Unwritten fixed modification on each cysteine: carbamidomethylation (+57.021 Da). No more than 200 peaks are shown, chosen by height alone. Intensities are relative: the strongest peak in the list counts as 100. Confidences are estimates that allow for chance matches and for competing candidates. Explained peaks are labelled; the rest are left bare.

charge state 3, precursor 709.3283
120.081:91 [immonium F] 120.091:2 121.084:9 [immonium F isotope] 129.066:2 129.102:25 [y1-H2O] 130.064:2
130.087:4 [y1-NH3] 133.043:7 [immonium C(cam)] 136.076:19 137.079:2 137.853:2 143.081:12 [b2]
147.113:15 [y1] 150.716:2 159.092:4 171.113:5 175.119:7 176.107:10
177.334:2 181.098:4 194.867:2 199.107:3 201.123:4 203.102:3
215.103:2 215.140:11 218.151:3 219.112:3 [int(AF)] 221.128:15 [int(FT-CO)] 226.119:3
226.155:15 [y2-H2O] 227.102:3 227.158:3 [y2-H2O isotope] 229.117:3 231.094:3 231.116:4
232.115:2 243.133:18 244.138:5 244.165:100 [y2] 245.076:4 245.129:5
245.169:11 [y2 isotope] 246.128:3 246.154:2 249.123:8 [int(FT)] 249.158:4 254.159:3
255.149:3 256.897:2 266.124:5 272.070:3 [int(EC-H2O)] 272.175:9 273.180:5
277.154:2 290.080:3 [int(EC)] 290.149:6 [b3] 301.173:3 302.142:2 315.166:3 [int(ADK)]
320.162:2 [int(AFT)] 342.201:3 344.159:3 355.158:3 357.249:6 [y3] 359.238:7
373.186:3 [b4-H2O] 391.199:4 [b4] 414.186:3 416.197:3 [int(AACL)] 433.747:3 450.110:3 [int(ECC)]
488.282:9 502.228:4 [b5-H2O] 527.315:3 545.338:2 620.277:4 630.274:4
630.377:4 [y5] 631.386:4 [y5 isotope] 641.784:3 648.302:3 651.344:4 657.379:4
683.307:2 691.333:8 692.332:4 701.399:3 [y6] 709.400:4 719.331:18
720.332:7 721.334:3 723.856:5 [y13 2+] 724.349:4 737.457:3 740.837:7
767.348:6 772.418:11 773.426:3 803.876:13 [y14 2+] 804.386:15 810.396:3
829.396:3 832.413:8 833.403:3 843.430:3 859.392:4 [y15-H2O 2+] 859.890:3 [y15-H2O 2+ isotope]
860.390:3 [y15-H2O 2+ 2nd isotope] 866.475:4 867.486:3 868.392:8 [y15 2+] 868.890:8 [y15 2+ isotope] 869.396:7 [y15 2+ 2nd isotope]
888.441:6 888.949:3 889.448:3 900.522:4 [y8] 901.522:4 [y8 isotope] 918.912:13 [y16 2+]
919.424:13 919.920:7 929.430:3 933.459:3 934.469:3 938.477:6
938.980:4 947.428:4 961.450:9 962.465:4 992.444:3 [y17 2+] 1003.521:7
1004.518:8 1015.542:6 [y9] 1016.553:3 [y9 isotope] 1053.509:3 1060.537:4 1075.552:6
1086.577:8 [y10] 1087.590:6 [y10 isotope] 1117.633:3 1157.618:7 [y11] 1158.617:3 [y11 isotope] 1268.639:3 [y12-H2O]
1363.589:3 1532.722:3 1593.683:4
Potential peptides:
1. AAFTECCQ[+0.9840]AADKAACLLPK	99%
Modified residues: deamidation on Q8 | Chemical formula: C89H144N24O30S3 | Precursor neutral mass: 2124.963 Da

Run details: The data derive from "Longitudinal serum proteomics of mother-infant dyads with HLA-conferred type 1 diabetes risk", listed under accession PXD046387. Sample: Homo sapiens. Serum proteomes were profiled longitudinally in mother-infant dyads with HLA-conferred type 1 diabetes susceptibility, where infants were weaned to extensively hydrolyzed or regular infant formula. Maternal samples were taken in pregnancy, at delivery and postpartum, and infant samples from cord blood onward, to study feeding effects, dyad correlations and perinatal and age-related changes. Serum diluted in 8 M urea, reduced (DTT), alkylated (IAA), trypsin digested, SepPak desalted; 500 ng on EASY-nLC 1200 with 40 cm C18 column, Q Exactive HF, data-dependent top-15 HCD. Cleaved with trypsin. The spectra come from Q Exactive HF, and fragmentation was by HCD.